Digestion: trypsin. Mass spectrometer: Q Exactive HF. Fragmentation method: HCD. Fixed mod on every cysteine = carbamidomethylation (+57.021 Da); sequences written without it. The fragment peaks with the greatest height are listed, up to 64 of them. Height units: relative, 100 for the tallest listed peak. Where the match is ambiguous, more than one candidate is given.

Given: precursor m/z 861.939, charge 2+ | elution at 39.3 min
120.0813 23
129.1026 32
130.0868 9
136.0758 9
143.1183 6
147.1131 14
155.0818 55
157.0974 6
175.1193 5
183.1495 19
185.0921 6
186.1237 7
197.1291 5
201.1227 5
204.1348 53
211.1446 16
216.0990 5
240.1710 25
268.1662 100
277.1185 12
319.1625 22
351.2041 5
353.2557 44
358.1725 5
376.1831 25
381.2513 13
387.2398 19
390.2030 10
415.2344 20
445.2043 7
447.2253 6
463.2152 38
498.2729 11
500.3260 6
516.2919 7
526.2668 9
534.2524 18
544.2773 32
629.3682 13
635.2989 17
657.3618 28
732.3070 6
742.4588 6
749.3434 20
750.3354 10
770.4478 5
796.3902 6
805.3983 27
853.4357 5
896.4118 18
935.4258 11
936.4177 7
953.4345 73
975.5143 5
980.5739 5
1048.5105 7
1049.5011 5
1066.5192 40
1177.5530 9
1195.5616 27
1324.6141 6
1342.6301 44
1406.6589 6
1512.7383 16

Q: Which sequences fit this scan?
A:
* IPGIFELGFNTASGN(deam)GK, probability 99%

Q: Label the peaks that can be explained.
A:
mz,ion
147.1131,y1
204.1348,y2
319.1625,y3
376.1831,y4
463.2152,y5
534.2524,y6
635.2989,y7
749.3434,y8
896.4118,y9
953.4345,y10
1066.5192,y11
1195.5616,y12
1342.6301,y13
1512.7383,y15
805.3983,y16^2+
211.1446,b2
268.1662,b3
381.2513,b4
657.3618,b6
770.4478,b7
129.1026,y1-H2O
130.0868,y1-NH3
186.1237,y2-H2O
358.1725,y4-H2O
445.2043,y5-H2O
935.4258,y10-H2O
1048.5105,y11-H2O
1049.5011,y11-NH3
1177.5530,y12-H2O
1324.6141,y13-H2O
796.3902,y16-H2O^2+
183.1495,a2
240.1710,a3
353.2557,a4
629.3682,a6
155.0818,internal PG
216.0990,internal NT
277.1185,internal FE
390.2030,internal IFE
415.2344,internal PGIF
447.2253,internal GIFE
544.2773,internal PGIFE
120.0813,imm F

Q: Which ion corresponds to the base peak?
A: The peak at m/z 268.1662 is assigned to b3, which represents the first 3 residues (IPG), charge 1+.

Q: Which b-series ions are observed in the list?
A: b2, b3, b4, b6 and b7.

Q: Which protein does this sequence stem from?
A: Complement component C8 beta chain (C8B, A0A452R5G8, Ursus americanus), residues 260 to 276 (other genes whose proteins hold it: 1).

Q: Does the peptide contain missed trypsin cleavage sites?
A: None present.